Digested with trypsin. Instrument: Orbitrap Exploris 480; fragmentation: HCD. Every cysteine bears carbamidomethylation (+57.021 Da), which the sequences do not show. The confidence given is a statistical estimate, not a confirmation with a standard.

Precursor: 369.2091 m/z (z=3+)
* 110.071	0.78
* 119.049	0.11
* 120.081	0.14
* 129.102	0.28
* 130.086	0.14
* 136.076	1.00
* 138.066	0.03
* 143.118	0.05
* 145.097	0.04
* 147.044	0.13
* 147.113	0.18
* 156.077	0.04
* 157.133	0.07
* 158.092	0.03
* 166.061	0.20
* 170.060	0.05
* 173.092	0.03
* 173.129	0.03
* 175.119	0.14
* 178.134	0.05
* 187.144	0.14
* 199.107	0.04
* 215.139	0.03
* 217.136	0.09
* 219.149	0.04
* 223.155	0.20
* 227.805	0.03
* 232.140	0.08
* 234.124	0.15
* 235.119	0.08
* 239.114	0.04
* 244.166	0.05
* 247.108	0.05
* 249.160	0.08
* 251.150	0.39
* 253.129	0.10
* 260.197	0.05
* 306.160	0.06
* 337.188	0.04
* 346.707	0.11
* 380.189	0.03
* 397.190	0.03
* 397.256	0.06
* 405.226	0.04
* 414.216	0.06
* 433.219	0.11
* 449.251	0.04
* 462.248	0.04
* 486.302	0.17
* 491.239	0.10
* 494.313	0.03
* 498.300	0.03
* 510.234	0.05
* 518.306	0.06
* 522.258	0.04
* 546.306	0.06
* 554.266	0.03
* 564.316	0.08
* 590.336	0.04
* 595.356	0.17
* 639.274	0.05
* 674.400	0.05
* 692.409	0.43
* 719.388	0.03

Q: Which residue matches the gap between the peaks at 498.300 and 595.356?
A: The separation is 97.056, consistent with proline (P) at residue mass 97.053.

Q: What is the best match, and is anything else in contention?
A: YLHPPTHLK
Chance of being right: 99%

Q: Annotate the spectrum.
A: 110.07 [H immonium]; 129.10 [y1-H2O]; 130.09 [y1-NH3]; 136.08 [Y immonium]; 147.11 [y1]; 199.11 [internal-PT]; 223.16 [internal-LH-CO]; 235.12 [internal-HP]; 239.11 [internal-TH]; 249.16 [a2]; 251.15 [internal-LH]; 260.20 [y2]; 346.71 [y6^2]; 397.26 [y3]; 414.22 [b3]; 433.22 [internal-HPPT]; 449.25 [internal-PTHL]; 498.30 [y4]; 546.31 [internal-PPTHL]; 595.36 [y5]; 674.40 [y6-H2O]; 692.41 [y6]